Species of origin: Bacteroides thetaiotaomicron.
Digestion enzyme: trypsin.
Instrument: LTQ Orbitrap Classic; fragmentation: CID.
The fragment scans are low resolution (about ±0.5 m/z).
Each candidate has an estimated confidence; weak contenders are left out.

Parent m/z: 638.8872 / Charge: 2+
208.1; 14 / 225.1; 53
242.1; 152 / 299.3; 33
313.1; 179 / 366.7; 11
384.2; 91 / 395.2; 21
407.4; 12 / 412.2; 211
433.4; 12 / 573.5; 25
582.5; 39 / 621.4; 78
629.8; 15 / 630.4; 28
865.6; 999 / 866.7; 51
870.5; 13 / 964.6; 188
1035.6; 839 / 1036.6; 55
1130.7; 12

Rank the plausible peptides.
1. IQAVPTFILFK	0.99

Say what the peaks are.
225.1 is b2-NH3 | 242.1 is b2 | 313.1 is b3 | 384.2 is a4 | 395.2 is b4-NH3 | 412.2 is b4 | 573.5 is y10-H2O++ | 865.6 is y7 | 866.7 is y7 isotope | 870.5 is b8 | 964.6 is y8 | 1035.6 is y9 | 1036.6 is y9 isotope | 1130.7 is b10

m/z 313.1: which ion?
The peak at m/z 313.1 is b3: the first 3 residues (IQA), charge 1+.

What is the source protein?
Thioredoxin (ERS852557_01063, A0A174P8T7), residues 63 to 73 (other genes whose proteins hold it: 1).

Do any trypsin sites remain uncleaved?
No.

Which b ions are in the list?
b2, b3, b4, b8 and b10.